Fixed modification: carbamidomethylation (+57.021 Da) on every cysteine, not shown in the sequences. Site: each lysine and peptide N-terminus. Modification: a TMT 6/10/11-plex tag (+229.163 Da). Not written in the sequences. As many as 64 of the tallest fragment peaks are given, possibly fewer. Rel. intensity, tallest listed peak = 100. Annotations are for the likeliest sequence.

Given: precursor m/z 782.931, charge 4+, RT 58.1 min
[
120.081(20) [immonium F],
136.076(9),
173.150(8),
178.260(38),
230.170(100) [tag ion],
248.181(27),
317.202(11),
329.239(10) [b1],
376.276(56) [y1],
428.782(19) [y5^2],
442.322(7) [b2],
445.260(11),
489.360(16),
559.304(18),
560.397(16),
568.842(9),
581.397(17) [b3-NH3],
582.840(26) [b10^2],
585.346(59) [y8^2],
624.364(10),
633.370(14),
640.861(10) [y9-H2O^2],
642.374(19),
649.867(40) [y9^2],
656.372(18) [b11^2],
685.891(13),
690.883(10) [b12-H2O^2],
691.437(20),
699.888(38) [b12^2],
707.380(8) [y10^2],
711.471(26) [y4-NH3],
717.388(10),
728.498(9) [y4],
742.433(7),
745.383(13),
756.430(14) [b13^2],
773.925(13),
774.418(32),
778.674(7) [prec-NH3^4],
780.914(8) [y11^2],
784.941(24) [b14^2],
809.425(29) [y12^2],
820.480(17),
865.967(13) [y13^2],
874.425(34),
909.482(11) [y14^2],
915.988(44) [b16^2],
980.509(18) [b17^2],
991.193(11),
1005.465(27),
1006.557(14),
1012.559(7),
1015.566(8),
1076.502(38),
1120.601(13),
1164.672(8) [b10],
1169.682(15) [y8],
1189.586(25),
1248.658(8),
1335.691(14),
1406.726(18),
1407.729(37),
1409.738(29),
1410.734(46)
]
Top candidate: VLRPPGGGSNFSLGFDEPSEQPVRK
Posterior probability: 0.99
PTMs: only the fixed ones
Elemental formula: C134[13C]8H224N36[15N]2O41
Matched intensity: 50%

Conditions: Derived from Cricetulus griseus. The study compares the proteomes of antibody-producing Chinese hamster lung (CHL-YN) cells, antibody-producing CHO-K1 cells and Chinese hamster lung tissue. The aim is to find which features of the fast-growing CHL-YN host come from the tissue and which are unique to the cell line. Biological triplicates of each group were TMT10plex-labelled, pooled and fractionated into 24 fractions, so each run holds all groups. Experimental condition: tmt channels: CHO-K1-IgG cells, CHL-YN-IgG cells, lung tissue (triplicates); fraction: 12. Proteins were cut into peptides with trypsin. Fragment spectra were generated by HCD and measured on Orbitrap Fusion Lumos.